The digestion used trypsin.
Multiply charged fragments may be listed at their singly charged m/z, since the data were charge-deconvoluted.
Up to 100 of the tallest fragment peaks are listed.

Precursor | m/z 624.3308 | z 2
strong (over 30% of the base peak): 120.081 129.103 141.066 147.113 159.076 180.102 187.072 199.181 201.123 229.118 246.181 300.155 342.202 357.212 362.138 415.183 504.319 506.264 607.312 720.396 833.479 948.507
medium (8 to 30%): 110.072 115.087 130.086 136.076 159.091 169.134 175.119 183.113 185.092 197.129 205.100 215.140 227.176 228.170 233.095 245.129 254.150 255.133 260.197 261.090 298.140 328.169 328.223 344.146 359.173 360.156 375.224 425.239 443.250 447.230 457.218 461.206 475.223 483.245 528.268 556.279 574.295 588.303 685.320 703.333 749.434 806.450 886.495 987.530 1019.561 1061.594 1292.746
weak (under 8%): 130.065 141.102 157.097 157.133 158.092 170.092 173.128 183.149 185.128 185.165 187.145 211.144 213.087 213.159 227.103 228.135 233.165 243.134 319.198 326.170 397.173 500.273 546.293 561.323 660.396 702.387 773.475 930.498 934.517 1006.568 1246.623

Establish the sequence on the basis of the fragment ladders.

The neutral mass of the precursor (m/z 624.3308, 2+) is 1246.647 Da.

The y-ion series, read from the C-terminus, with a start of 19.018 (water plus a proton):
y1 147.113: +128.095 = K
y2 246.181: +99.068 = V
y3 375.224: +129.043 = E
y4 506.264: +131.040 = M
y5 607.312: +101.048 = T
y6 720.396: +113.084 = L/I
y7 833.479: +113.083 = L/I
y8 948.507: +115.028 = D
y9 1061.594: +113.087 = L/I
Interval from the last y ion to the full peptide (MH+): 186.06 = tentatively W, or A + D, or E + G, order unknown

For the b series, read from the N-terminus and start from a proton (1.007):
b? 187.072: +186.065 = tentatively W, or A + D, or E + G, order unknown
b? 300.155: +113.083 = L/I
b? 415.183: +115.028 = D
b? 528.268: +113.085 = L/I

From these steps alone: {186.065}LDLLTMEVK. Any L could be I.

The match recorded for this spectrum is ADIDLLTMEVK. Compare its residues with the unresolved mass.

AD accounts for the 186.065 gap (calc. 186.064).
The peptide's calculated mass is 1246.648 Da.

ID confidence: confident
Peak annotations:
948.507: y8
607.312: y5
720.396: y6
187.072: b2
246.181: y2
147.113: y1
833.479: y7
362.138: internal TME
415.183: b4
159.076: a2
357.212: y3-H2O
129.103: y1-H2O
506.264: y4
342.202: internal IDL
300.155: b3
344.146: internal DID
130.086: y1-NH3
375.224: y3
475.223: internal LTME
443.250: internal DLLT
461.206: internal TMEV
1061.594: y9
528.268: b5
328.223: internal LLT
228.170: y2-H2O
500.273: a5
930.498: y8-H2O
397.173: b4-H2O
702.387: y6-H2O